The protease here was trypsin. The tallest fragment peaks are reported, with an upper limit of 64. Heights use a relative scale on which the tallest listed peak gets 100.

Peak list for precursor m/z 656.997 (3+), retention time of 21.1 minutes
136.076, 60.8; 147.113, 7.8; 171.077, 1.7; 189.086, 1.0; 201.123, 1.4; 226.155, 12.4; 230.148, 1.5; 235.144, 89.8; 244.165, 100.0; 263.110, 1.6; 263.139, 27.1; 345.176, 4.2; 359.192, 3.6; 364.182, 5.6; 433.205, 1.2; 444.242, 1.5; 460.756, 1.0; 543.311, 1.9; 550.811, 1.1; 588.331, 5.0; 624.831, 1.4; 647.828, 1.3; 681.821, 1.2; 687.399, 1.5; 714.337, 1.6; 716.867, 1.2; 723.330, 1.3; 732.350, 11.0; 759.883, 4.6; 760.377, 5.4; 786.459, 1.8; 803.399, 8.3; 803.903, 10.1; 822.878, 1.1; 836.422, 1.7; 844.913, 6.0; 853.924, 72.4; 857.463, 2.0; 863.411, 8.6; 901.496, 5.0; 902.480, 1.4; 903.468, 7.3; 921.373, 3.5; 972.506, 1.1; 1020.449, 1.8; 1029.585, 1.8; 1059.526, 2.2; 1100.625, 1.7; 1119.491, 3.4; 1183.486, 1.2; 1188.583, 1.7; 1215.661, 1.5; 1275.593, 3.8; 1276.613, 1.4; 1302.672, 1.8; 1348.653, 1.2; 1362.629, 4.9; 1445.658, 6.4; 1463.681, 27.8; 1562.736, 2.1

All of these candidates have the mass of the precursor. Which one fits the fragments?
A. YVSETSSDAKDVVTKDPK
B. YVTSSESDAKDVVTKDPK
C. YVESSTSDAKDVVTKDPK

Option: B; peptide: YVTSSESDAKDVVTKDPK. Matched b and y ions stand at 16 for A, 19 for B and 16 for C.

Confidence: very strong, 99%
Fragment ions: {"136.076": "Imm-Y", "147.113": "y1", "171.077": "internal TS-18", "189.086": "internal TS", "201.123": "internal VT", "226.155": "y2-18", "230.148": "internal TK", "235.144": "a2", "244.165": "y2", "263.139": "b2", "345.176": "internal TKD", "359.192": "y3", "364.182": "b3", "433.205": "b4-18", "444.242": "internal VTKD", "550.811": "y10^2", "588.331": "y5", "687.399": "y6", "759.883": "y14^2", "786.459": "y7", "803.399": "y15^2", "803.903": "y15^2+i", "844.913": "y16-18^2", "853.924": "y16^2", "863.411": "b16^2", "901.496": "y8", "903.468": "y17^2", "1029.585": "y9", "1100.625": "y10", "1215.661": "y11", "1302.672": "y12"}